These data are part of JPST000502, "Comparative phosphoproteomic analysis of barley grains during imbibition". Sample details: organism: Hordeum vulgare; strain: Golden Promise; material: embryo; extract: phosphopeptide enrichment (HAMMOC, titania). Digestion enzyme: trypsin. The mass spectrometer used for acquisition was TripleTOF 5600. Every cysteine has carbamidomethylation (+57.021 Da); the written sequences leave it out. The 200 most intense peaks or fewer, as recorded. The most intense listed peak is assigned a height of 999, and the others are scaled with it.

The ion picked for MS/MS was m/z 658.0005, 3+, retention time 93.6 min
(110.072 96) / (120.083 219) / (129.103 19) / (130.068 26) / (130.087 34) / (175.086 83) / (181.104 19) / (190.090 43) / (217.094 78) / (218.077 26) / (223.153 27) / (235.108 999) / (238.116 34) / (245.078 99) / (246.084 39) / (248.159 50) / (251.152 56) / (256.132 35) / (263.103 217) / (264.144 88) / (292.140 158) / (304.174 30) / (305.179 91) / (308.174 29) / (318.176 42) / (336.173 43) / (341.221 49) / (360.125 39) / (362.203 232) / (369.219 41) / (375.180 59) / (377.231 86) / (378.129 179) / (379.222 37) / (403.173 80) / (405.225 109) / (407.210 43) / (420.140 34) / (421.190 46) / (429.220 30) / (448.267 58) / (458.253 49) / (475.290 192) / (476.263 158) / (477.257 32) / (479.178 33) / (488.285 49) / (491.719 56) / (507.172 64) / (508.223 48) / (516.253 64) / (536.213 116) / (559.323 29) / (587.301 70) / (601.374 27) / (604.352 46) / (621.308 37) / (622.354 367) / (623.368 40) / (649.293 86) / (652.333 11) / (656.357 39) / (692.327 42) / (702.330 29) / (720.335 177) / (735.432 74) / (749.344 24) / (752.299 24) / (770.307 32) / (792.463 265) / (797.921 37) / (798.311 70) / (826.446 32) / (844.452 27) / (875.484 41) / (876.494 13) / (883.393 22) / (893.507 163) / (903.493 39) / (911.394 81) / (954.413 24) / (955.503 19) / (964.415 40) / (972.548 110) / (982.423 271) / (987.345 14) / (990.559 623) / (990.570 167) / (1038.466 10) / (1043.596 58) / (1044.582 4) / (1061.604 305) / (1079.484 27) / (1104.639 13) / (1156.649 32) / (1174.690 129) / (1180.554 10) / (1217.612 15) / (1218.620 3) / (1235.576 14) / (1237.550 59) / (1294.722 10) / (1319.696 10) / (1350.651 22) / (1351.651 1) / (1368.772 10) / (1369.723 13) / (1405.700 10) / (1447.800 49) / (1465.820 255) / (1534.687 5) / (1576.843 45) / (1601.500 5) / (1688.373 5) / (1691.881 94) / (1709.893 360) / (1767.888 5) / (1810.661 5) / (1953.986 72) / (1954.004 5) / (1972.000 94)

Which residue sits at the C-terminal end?
Lysine, i.e. K.

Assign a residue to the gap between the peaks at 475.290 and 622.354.
Measured gap 147.064 versus residue mass 147.068: a match to phenylalanine (F).

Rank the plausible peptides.
DFDEPGHLAPTGLFLGGTK - 0.99

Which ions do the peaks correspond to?
a2+ (235.11) | y10+ (990.56) | y6+ (622.35) | y17+ (1709.89) | y11+ (1061.60) | b9+ (982.42) | y8+ (792.46) | y15+ (1465.82) | y4+ (362.20) | immonium F (120.08) | b2+ (263.10) | y5+ (475.29) | b3+ (378.13) | y9+ (893.51) | internal-PGHLA (476.26) | internal-PGH (292.14) | y12+ (1174.69) | y10-H2O+ (972.55) | internal-PGHL (405.23) | internal-DE (245.08) | immonium H (110.07) | y17-H2O+ (1691.88) | y3+ (305.18) | b8+ (911.39) | y7+ (735.43) | b7+ (798.31) | b4+ (507.17) | b12+ (1237.55) | y11-H2O+ (1043.60) | internal-HL (251.15) | b9++ (491.72) | y2+ (248.16) | y15-H2O+ (1447.80) | y5-NH3+ (458.25) | y6-H2O+ (604.35) | y16-H2O+ (1576.84) | y9-H2O+ (875.48) | b9-H2O+ (964.42) | b3-H2O+ (360.13) | internal-DE iso1 (246.08) | y16++ (797.92) | internal-PTG (256.13) | y1-NH3+ (130.09) | a4+ (479.18) | a7+ (770.31) | internal-GHL (308.17) | b10+ (1079.48) | internal-HL-CO (223.15) | b14++ (749.34) | a8+ (883.39) | b13+ (1350.65) | y1-H2O+ (129.10) | y9-H2O+ iso1 (876.49) | parent-NH3+++ (652.33) | y13-NH3+ (1294.72) | y14+ (1368.77) | y11-NH3+ (1044.58) | b13+ iso1 (1351.65)

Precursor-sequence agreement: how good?
Error +3.0 ppm vs. calculated m/z 657.9985.

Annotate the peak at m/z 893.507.
Assignment for m/z 893.507: y9+, i.e. the last 9 residues (TGLFLGGTK), charge 1+.